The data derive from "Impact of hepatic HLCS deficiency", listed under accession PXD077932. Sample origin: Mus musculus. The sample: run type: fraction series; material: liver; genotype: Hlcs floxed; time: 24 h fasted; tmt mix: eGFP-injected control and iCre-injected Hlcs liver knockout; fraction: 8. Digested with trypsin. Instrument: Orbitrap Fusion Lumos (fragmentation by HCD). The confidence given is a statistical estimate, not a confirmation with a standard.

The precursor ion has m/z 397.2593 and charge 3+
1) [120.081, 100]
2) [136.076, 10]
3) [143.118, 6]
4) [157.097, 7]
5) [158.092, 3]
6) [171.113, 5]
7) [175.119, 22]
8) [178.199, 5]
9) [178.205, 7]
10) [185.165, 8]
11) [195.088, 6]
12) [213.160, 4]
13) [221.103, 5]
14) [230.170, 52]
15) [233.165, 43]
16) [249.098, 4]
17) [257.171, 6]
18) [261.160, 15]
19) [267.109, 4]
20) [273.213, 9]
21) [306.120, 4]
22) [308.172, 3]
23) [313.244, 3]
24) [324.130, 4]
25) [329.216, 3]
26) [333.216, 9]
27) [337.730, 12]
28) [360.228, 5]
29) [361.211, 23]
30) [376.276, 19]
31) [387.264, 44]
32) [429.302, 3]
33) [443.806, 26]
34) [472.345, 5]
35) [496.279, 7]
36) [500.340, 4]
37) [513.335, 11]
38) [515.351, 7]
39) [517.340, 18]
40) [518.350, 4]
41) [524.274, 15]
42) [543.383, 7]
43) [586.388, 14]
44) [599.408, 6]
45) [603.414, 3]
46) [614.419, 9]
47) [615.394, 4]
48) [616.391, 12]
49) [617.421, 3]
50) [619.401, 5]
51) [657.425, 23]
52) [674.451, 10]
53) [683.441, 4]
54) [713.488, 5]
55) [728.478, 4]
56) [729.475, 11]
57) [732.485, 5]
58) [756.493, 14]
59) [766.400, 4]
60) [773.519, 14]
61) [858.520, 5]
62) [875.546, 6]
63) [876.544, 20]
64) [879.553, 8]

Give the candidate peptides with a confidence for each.
GVFIVAAK[+229.1629]R
Probability: 0.99

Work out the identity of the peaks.
y_1 (175.119); y_3 (603.414); y_4 (674.451); y_4++ (337.730); y_5 (773.519); y_5++ (387.264); y_6++ (443.806); y_7++ (517.340); b_2 (157.097); y_1-NH3 (158.092); y_2-NH3 (515.351); y_3-NH3 (586.388); y_4-NH3 (657.425); y_4-NH3++ (329.216); y_5-NH3 (756.493); internal VA-CO (143.118); internal VA (171.113); internal IV-CO (185.165); internal IV (213.160); internal FI-CO (233.165); internal FI (261.160); internal VFI (360.228); internal AK[+229.1629] (429.302); internal AAK[+229.1629] (500.340); internal VAAK[+229.1629] (599.408); imm(F) (120.081); intact tag (230.170)

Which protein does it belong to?
3-ketoacyl-CoA thiolase, mitochondrial (Acaa2, Q8BWT1), residues 6 to 14.

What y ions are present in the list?
y1, y3, y4, y5, y6 and y7.

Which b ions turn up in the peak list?
b2.

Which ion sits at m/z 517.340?
m/z: 517.340 | Ion: y_7++ | Description: the last 7 residues (FIVAAKR), charge 2+